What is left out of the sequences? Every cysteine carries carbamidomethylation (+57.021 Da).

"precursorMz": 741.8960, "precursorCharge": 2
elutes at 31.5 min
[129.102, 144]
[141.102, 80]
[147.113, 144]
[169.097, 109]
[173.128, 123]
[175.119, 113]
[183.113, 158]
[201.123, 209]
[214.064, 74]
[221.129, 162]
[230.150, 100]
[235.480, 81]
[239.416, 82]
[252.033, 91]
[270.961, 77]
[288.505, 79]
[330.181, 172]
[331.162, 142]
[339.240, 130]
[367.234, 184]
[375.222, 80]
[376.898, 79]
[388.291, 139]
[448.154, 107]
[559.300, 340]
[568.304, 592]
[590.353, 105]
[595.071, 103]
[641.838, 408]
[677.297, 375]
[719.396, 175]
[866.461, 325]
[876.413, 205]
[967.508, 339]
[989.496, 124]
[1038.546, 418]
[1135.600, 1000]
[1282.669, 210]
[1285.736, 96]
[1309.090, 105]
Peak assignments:
* 129.102 = y1-H2O
* 141.102 = int PA-CO
* 147.113 = y1
* 169.097 = int PA
* 173.128 = a2
* 183.113 = b2-H2O
* 201.123 = b2
* 330.181 = b3-H2O
* 331.162 = int SDK
* 388.291 = y3
* 559.300 = y10-H2O++
* 568.304 = y10++
* 590.353 = y5
* 641.838 = y11++
* 719.396 = y6
* 866.461 = y7
* 967.508 = y8
* 1038.546 = y9
* 1135.600 = y10
* 1282.669 = y11
Interpretation: VTFPATFESDKIK
ID confidence: 99%
Mods: none; Monoisotopic mass: 1481.7766 Da; Precursor mass error: +0.6 ppm; Matched intensity: 69%; Backbone bonds with an ion: 9 of 12; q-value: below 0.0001; Protein match: Cytochrome C oxidase Cbb3 (Fjoh_2540, A5FGU4); Protein positions: 77-89; Taxon: Flavobacterium johnsoniae; Neutral mass: 1481.777 Da

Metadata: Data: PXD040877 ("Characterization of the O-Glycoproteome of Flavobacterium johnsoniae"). Taxon: Flavobacterium johnsoniae UW101. Sample conditions: strain: UW101; extract: SDS-PAGE gel bands, trypsin digest. enzyme=trypsin. Run on Orbitrap Fusion Lumos.